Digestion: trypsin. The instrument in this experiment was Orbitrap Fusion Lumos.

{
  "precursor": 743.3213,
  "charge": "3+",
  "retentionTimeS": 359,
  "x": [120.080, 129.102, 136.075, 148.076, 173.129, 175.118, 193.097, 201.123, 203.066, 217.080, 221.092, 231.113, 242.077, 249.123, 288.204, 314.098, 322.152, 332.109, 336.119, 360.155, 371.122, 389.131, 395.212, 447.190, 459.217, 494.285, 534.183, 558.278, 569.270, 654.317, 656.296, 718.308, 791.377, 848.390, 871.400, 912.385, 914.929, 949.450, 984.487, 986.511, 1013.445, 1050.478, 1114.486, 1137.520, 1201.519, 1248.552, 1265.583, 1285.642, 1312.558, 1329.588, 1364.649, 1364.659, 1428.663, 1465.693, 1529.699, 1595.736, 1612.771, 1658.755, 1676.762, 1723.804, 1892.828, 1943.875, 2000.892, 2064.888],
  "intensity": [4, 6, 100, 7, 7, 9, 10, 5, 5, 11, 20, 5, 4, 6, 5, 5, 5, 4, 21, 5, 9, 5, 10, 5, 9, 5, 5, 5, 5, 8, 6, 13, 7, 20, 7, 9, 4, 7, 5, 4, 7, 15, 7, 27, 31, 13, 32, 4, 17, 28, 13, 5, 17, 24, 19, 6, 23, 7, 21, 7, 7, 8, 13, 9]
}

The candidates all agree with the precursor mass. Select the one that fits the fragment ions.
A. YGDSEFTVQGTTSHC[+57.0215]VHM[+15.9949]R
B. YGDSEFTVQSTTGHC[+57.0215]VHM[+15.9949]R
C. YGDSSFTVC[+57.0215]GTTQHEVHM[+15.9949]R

Best fit: B
How many b and y ions does each candidate match? 14 for A, 17 for B and 8 for C.

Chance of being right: 99%
Fragment annotation: 120.08: immonium F | 136.08: immonium Y | 173.13: internal TV-28 | 175.12: y1 | 193.10: a2 | 201.12: internal TV | 203.07: internal DS | 217.08: internal SE | 221.09: b2 | 231.11: internal FT-18 | 249.12: internal FT | 314.10: internal DSE-18 | 322.15: y2 | 332.11: internal DSE | 336.12: b3 | 389.13: internal GDSE | 395.21: y3-64 | 459.22: y3 | 494.29: y4-64 | 534.18: b5-18 | 558.28: y4 | 654.32: y5-64 | 656.30: y11-18^2 | 718.31: y5 | 791.38: y6-64 | 848.39: y7-64 | 912.39: y7 | 1013.45: y8 | 1114.49: b10 | 1137.52: y10-64 | 1201.52: y10 | 1265.58: y11-64 | 1312.56: y11-17 | 1329.59: y11 | 1364.65: y12-64 | 1428.66: y12 | 1465.69: y13-64 | 1529.70: y13 | 1612.77: y14-64 | 1658.76: y14-18 | 1676.76: y14 | 1892.83: y16 | 1943.88: y17-64 | 2000.89: y18-64 | 2064.89: y18